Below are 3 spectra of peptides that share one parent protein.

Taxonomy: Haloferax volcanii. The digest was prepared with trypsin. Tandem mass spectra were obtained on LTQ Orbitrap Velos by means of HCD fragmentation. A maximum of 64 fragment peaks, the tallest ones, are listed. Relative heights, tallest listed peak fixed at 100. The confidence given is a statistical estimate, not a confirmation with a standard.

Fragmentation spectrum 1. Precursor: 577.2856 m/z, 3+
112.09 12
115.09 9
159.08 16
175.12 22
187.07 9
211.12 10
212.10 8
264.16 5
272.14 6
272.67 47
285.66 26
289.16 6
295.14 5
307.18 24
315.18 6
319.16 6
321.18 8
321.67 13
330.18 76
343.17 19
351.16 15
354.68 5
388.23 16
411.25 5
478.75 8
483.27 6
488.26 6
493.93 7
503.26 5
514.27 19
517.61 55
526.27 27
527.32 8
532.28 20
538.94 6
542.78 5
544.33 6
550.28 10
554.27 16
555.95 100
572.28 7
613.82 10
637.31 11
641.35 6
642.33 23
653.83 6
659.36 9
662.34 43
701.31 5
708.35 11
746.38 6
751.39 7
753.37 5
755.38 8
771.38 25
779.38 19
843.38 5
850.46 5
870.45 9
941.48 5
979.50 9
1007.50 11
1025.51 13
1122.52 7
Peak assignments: imm. R-17 at 112.09, a2 at 159.08, y1 at 175.12, b2 at 187.07, b4-17^2 at 212.10, y4-17^2 at 264.16, y2-17 at 272.14, y4^2 at 272.67, y2 at 289.16, a3 at 315.18, y5-17^2 at 321.67, y5^2 at 330.18, b3 at 343.17, b6^2 at 351.16, y3 at 388.23, a5 at 526.27, y14^3 at 538.94, y4 at 544.33, b5 at 554.27, p-64^3 at 555.95, y11-17^2 at 637.31, y5-17 at 642.33, y5 at 659.36, b6 at 701.31, b7-64 at 708.35, y6-17 at 771.38, b8-64 at 779.38, b8 at 843.38, y7-17 at 870.45, y8-17 at 941.48, b10-64 at 1007.50, b11-64 at 1122.52
Leading candidate: DARPNM[Oxidation]AAVEN[Deamidated]RVNR
Conf.: confident

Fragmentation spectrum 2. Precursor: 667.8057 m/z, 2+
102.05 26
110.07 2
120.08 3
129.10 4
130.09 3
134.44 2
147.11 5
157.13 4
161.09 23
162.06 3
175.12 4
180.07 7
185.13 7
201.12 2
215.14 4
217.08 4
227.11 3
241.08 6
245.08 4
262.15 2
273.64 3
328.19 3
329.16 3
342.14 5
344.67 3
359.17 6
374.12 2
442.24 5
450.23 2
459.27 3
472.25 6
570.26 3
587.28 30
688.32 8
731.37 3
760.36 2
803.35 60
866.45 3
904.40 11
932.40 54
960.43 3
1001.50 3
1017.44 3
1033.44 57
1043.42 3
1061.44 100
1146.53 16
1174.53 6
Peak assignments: imm. E at 102.05, int LA-28 at 157.13, y2 at 161.09, int LA at 185.13, int DT at 217.08, b2-17 at 227.11, int DE at 245.08, b3-17 at 342.14, b6^2 at 344.67, b3 at 359.17, int DEE at 374.12, b4 at 472.25, b5 at 587.28, b6 at 688.32, b7 at 803.35, a8 at 904.40, b8 at 932.40, a9 at 1033.44, b9-18 at 1043.42, b9 at 1061.44, b10 at 1174.53
Leading candidate: SRDIDTDEELAA
Conf.: confident

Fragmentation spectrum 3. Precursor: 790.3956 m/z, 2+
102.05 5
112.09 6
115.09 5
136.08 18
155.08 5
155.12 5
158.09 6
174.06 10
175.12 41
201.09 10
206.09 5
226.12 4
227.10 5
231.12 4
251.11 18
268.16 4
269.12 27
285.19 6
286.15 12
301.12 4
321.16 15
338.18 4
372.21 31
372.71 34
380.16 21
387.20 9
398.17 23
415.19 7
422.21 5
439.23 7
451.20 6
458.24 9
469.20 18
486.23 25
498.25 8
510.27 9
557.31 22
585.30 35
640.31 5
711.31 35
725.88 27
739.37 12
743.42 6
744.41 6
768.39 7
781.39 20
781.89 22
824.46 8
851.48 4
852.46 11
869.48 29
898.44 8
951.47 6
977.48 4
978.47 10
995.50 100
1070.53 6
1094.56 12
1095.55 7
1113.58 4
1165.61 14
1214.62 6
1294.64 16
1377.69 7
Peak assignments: a1 at 102.05, imm. R-17 at 112.09, imm. Y at 136.08, int PG at 155.08, y1-17 at 158.09, y1 at 175.12, int EA at 201.09, int AVP at 268.16, b2-17 at 269.12, b2 at 286.15, y2-17 at 321.16, y2 at 338.18, a3 at 387.20, b3-17 at 398.17, b3 at 415.19, y3-17 at 422.21, y3 at 439.23, a4 at 458.24, b4-17 at 469.20, b4 at 486.23, y8^2 at 498.25, y4 at 510.27, a5 at 557.31, b5 at 585.30, y5-17 at 711.31, y12^2 at 725.88, b7 at 739.37, p-18^2 at 781.39, p-18^2 isotope at 781.89, a8 at 824.46, b8 at 852.46, y7 at 898.44, y8-18 at 977.48, y8-17 at 978.47, y8 at 995.50, b9 at 1070.53, y9 at 1094.56, y10 at 1165.61, y11 at 1294.64
Leading candidate: EREAVPGLW[Dioxidation]ATYR
Conf.: probable

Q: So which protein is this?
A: NUDIX domain-containing protein (JK351_12485, A0A8T5C3S2).

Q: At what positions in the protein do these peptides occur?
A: SRDIDTDEELAA (93-104), EREAVPGLWATYR (115-127), DARPNMAAVENRVNR (177-191).

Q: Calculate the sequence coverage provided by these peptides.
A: 40 of 413 residues (10%).